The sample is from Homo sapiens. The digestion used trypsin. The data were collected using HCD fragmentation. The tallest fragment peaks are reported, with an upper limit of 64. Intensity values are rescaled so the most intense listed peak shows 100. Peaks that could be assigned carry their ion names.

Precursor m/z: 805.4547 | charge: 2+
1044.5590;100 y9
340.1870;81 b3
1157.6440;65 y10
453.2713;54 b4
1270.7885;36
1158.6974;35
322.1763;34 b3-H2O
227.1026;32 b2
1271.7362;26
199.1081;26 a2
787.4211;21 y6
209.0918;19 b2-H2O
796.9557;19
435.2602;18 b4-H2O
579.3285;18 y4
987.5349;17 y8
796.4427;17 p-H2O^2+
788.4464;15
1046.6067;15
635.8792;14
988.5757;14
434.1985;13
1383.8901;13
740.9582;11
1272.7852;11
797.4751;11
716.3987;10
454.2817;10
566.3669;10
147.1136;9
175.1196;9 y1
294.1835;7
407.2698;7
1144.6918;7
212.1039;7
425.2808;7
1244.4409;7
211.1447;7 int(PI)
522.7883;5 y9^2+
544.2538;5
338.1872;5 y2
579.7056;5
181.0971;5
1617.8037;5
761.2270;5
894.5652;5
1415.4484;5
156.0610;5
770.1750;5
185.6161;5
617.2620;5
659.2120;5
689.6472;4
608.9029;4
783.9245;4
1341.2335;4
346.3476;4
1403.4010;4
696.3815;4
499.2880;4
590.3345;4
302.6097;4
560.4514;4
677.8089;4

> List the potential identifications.
[Acetyl]-SPILLGSLAHQIYR
P(correct): 0.99

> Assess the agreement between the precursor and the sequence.
Compared with the calculated m/z (805.4567), the error amounts to -2.4 ppm.